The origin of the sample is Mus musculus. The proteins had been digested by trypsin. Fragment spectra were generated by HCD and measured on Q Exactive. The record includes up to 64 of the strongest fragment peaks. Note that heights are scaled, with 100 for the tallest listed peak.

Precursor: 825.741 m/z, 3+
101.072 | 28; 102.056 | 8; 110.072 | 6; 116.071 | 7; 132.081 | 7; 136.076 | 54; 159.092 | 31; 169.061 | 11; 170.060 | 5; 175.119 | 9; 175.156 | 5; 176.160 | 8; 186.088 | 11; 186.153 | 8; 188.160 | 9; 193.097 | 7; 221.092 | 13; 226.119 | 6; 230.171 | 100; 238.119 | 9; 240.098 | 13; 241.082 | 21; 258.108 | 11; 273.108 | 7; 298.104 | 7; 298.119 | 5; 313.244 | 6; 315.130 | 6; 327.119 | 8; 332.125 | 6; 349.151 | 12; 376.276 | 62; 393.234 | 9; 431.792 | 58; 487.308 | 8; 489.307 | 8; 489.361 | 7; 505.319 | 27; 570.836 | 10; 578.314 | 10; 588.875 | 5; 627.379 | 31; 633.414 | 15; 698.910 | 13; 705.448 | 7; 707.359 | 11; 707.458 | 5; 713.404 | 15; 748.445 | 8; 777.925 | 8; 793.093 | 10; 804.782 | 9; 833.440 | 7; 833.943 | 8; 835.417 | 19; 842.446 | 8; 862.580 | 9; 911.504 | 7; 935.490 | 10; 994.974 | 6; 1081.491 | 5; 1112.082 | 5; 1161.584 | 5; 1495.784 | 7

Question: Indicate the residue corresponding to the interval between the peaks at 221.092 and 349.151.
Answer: Spacing 128.059 -> glutamine (Q), residue mass 128.059.

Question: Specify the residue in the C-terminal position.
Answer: K, lysine.

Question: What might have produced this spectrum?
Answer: {"YGQEQWEEGDLYDK[TMT6plex]EK[TMT6plex]": "very strong"}

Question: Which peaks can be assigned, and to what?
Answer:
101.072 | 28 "Q immonium"; 102.056 | 8 "E immonium"; 110.072 | 6 "n/a"; 116.071 | 7 "n/a"; 132.081 | 7 "n/a"; 136.076 | 54 "Y immonium"; 159.092 | 31 "W immonium"; 169.061 | 11 "n/a"; 170.060 | 5 "n/a"; 175.119 | 9 "n/a"; 175.156 | 5 "n/a"; 176.160 | 8 "n/a"; 186.088 | 11 "int(GQ)"; 186.153 | 8 "n/a"; 188.160 | 9 "n/a"; 193.097 | 7 "a2"; 221.092 | 13 "b2"; 226.119 | 6 "n/a"; 230.171 | 100 "intact tag"; 238.119 | 9 "n/a"; 240.098 | 13 "int(QE-H2O)"; 241.082 | 21 "n/a"; 258.108 | 11 "int(QE)"; 273.108 | 7 "n/a"; 298.104 | 7 "n/a"; 298.119 | 5 "n/a"; 313.244 | 6 "n/a"; 315.130 | 6 "int(GQE)"; 327.119 | 8 "n/a"; 332.125 | 6 "b3-NH3"; 349.151 | 12 "b3"; 376.276 | 62 "y1"; 393.234 | 9 "n/a"; 431.792 | 58 "y3++"; 487.308 | 8 "y2-H2O"; 489.307 | 8 "y4++"; 489.361 | 7 "n/a"; 505.319 | 27 "y2"; 570.836 | 10 "y5++"; 578.314 | 10 "n/a"; 588.875 | 5 "n/a"; 627.379 | 31 "y6++"; 633.414 | 15 "n/a"; 698.910 | 13 "n/a"; 705.448 | 7 "n/a"; 707.359 | 11 "n/a"; 707.458 | 5 "n/a"; 713.404 | 15 "y8++"; 748.445 | 8 "n/a"; 777.925 | 8 "y9++"; 793.093 | 10 "n/a"; 804.782 | 9 "n/a"; 833.440 | 7 "y10-H2O++"; 833.943 | 8 "y10-H2O++ 13C"; 835.417 | 19 "n/a"; 842.446 | 8 "y10++"; 862.580 | 9 "y3"; 911.504 | 7 "n/a"; 935.490 | 10 "y11++"; 994.974 | 6 "n/a"; 1081.491 | 5 "n/a"; 1112.082 | 5 "n/a"; 1161.584 | 5 "n/a"; 1495.784 | 7 "n/a"

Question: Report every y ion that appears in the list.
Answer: y1, y2, y3, y4, y5, y6, y8, y9, y10 and y11.

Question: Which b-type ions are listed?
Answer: b2 and b3.

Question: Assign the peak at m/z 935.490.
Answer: mz=935.490; ion=y11++; description=the last 11 residues (WEEGDLYDKEK), charge 2+

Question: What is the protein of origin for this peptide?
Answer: Titin (Ttn, A2ASS6), residues 1690 to 1705.